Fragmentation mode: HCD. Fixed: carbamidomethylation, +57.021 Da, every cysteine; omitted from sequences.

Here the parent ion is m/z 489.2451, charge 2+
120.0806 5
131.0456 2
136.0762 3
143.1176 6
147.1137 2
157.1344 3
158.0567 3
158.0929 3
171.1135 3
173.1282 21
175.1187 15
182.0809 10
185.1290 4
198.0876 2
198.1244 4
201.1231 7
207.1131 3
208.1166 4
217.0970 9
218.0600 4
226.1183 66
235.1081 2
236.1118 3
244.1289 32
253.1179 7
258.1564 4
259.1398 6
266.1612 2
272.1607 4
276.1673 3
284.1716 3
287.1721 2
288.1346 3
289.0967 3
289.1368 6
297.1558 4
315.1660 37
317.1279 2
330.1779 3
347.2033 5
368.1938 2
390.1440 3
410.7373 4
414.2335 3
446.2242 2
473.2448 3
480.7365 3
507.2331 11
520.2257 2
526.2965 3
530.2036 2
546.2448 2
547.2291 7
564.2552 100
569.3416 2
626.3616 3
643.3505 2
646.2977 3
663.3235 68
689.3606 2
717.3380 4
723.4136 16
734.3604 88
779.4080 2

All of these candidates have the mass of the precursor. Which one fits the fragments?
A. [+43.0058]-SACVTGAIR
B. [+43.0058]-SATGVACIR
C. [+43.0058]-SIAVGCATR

Option: C; peptide: [+43.0058]-SIAVGCATR. Matches (b and y ions) = 2 for A, 2 for B and 11 for C.

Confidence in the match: 99%
Fragment matches: y5 = 564.2552; y7 = 734.3604; y6 = 663.3235; b2-H2O = 226.1183; b3 = 315.1660; b2 = 244.1289; y1 = 175.1187; y4 = 507.2331; y5-NH3 = 547.2291; internal AV-CO = 143.1176; y2-NH3 = 259.1398; y3 = 347.2033; internal GC = 218.0600; y7-NH3 = 717.3380; y2-H2O = 258.1564; b3-H2O = 297.1558; internal IA = 185.1290; y3-NH3 = 330.1779; precursor-NH3++ = 480.7365; internal GCA = 289.0967; y6-NH3 = 646.2977; internal GCAT = 390.1440; y1-NH3 = 158.0929; internal IA-CO = 157.1344; internal AV = 171.1135; y2 = 276.1673; b4 = 414.2335; y5-H2O = 546.2448; b1 = 131.0456; a3 = 287.1721; internal VGC = 317.1279